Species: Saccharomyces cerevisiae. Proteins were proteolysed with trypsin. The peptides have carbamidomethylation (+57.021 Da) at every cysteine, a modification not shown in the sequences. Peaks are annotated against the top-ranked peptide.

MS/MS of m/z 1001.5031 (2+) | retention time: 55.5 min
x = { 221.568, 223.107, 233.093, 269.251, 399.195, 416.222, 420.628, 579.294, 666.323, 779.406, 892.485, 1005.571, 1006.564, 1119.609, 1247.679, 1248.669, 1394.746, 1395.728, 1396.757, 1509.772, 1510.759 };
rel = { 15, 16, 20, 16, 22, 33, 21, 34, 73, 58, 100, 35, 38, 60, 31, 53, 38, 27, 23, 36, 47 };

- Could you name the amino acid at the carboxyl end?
  R, that is, arginine.

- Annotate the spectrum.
  416.222  y4
579.294  y5 +Y
666.323  y6 +S
779.406  y7 +I
892.485  y8 +I
1005.571  y9 +I
1119.609  y10 +N
1247.679  y11 +Q
1394.746  y12 +F
1509.772  y13 +D
399.195  y4-NH3
233.093  b2-H2O
223.107  a2

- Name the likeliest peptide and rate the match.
  YSLEDFQNIIISYGPSR 99%

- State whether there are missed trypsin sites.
  None were missed.

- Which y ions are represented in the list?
  y4, y5, y6, y7, y8, y9, y10, y11, y12 and y13.